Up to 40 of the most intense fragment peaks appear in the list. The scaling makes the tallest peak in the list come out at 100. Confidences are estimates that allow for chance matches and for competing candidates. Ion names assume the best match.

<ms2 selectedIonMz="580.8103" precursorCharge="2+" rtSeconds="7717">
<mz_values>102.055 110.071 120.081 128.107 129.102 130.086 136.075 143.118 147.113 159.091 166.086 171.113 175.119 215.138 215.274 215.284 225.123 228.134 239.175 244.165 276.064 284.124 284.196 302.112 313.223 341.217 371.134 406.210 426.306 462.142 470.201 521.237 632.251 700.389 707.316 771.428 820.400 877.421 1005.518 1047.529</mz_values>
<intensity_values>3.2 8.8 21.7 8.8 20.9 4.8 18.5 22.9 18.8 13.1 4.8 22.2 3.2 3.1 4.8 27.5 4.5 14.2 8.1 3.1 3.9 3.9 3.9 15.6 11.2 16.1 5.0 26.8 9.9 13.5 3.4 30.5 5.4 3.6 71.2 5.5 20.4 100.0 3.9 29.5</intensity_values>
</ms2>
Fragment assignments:
* 147.113 = y1+ +K
* 406.210 = y3+ +C[Carbamidomethyl]V
* 521.237 = y4+ +D
* 707.316 = y5+ +W
* 820.400 = y6+ +I
* 877.421 = y7+ +G
* 1047.529 = y9+ +GI
* 171.113 = b2+ +LG
* 284.196 = b3+ +I
* 341.217 = b4+ +G
* 129.102 = y1-H2O+
* 130.086 = y1-NH3+
* 143.118 = a2+
* 313.223 = a4+
* 228.134 = internal-GIG
* 276.064 = internal-DC[Carbamidomethyl]
* 302.112 = internal-WD
* 462.142 = internal-WDC[Carbamidomethyl]
* 159.091 = imm. W
Matches:
  LGIGIWDC[Carbamidomethyl]VK - 99%
Modified residues: carbamidomethylation on C8
Molecular formula: C53H85N13O14S
Theoretical neutral mass: 1159.6060 Da
Backbone bonds with an ion: 8 of 9
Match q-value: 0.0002
Protein: Fumarate reductase iron-sulfur subunit (NAMH_1052, B9L9Z3)
Observed mass: 1159.606 Da
Order not shown by the fragments: C8-V9

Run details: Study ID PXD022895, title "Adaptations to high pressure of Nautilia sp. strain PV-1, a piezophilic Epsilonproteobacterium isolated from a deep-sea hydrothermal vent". Sample source (organism): Nautilia sp. PV-1. Conditions of this sample: strain: PV-1; material: cells; genome: NZ_CP026530. Protease: trypsin. Source instrument: Q Exactive HF.